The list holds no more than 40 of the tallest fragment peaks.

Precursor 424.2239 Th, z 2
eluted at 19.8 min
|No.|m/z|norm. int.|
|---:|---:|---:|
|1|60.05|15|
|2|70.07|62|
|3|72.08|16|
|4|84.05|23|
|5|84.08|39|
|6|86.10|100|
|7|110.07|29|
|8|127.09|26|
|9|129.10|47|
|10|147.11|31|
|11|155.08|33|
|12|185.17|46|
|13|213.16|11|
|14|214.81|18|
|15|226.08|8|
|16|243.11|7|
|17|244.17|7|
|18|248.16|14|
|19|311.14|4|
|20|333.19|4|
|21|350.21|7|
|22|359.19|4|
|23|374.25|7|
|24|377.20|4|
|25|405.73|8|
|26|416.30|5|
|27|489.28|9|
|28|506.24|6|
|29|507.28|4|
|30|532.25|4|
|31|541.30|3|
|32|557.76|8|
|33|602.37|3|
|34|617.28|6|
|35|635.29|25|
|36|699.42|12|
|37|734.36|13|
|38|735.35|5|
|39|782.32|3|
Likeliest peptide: IVEEETK [99%]
Elemental formula: C36H62N8O15
Calculated mass: 846.4335 Da
Precursor mass error: -0.3 ppm
Matched intensity: 57%
Protein match: Microfibrillar-associated protein 1A (Mfap1a, C0HKD8)
Protein positions: 243-249
Organism: Mus musculus
Observed mass: 846.433 Da
Annotation: y1 147.11; y2 248.16; y3 377.20; y4 506.24; y5 635.29; y6 734.36; b2 213.16; y1-H2O 129.10; y3-H2O 359.19; y5-H2O 617.28; a2 185.17; V immonium 72.08; E-H2O immonium 84.05; K-NH3 immonium 84.08; L/I immonium 86.10

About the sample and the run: Taxonomy: Mus musculus. The enzyme used for digestion was trypsin. Fragmentation: HCD; instrument: Q Exactive HF-X.